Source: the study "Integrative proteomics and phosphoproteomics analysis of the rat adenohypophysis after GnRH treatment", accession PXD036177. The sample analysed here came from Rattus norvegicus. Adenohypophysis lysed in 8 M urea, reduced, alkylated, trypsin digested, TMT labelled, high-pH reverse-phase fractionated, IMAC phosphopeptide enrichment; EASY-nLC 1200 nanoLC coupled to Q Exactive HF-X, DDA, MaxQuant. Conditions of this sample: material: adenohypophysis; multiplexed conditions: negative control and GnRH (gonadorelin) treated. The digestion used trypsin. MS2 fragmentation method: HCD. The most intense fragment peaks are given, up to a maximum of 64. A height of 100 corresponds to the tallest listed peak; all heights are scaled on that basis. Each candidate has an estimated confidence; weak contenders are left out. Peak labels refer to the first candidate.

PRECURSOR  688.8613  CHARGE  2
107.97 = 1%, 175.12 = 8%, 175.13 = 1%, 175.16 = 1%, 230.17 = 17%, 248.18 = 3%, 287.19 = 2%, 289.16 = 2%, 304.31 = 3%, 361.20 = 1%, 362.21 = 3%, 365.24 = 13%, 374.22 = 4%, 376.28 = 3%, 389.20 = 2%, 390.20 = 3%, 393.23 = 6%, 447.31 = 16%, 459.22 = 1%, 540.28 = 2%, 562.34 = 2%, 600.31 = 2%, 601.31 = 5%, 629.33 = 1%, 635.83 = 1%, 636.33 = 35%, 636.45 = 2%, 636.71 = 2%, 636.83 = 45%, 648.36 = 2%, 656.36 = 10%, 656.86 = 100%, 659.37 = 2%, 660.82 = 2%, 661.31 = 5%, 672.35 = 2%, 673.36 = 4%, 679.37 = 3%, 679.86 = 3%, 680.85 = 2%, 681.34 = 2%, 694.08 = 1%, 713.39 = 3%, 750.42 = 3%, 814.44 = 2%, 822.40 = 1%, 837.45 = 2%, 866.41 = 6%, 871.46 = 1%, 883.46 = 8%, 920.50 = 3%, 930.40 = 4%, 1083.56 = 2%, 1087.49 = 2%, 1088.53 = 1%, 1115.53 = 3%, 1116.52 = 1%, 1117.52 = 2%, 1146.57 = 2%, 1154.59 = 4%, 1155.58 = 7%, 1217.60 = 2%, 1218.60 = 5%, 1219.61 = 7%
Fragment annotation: 230.17 [whole tag], 365.24 [a1], 376.28 [y1], 393.23 [b1], 447.31 [y2], 540.28 [b2], 562.34 [y3], 656.86 [parent-CH4SO 2+], 679.86 [parent-H2O 2+], 750.42 [y5], 837.45 [y6], 866.41 [b6-CH4SO], 920.50 [y7-CH4SO], 930.40 [b6]
Proposed sequence: (+229.16)-YM(+15.99)SSTDAK(+229.16)
P(correct): 0.90
Modified residues: a TMT 6/10/11-plex tag on the N-terminus, oxidation on M2 and a TMT 6/10/11-plex tag on K8; Calculated monoisotopic mass: 1375.7059 Da; Precursor error: +1.5 ppm; Intensity explained: 45%; Bonds covered: 6 of 7; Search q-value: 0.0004; Neutral mass: 1375.708 Da